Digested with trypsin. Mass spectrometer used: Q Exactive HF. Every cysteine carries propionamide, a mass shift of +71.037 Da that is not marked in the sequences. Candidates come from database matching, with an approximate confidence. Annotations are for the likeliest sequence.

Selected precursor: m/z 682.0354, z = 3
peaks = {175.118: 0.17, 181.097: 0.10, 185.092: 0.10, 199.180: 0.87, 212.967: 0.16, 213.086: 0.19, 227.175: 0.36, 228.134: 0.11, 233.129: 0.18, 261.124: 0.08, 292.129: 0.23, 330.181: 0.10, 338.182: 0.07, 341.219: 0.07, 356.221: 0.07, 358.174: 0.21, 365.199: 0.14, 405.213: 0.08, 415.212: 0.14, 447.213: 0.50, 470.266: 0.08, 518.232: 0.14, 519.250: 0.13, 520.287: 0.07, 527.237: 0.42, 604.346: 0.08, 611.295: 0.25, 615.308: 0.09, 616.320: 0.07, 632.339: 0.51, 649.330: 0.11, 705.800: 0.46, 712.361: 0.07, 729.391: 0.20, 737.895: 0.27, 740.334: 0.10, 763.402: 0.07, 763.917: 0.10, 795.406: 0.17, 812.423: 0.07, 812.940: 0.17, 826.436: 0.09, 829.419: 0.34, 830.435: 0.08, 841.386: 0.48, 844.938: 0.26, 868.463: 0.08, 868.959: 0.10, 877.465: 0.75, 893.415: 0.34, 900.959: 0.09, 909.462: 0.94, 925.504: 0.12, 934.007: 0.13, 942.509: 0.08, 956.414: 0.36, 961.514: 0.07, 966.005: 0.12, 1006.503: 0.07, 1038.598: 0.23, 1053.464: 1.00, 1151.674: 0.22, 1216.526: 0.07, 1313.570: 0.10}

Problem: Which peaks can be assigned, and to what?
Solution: y1 at 175.12 | a2 at 199.18 | b2 at 227.18 | b3 at 356.22 | y7-64^2 at 415.21 | y7^2 at 447.21 | b8^2 at 470.27 | y4 at 520.29 | y5 at 649.33 | y12^2 at 737.90 | y13^2 at 795.41 | y14-64^2 at 812.94 | y7-64 at 829.42 | y14^2 at 844.94 | y15-64^2 at 877.47 | y7 at 893.42 | y15^2 at 909.46 | y16-64^2 at 934.01 | y8-64 at 942.51 | y16^2 at 966.01 | y8 at 1006.50 | b9 at 1038.60 | b10 at 1151.67

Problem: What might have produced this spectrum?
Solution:
#1 LLEVDNRVVLPM(+15.99)EMTIR, probability 98%
Probably co-isolated: YQLNLPPYPDTECVYR/3 at m/z 681.33, with b2 at 292.13 | y2 at 338.18 | b3 at 405.21 | y4 at 611.30 | b5 at 632.34 | b6 at 729.39 | y5 at 740.33 | y6 at 841.39 | y7 at 956.41 | y8 at 1053.46 | y9 at 1216.53 | y10 at 1313.57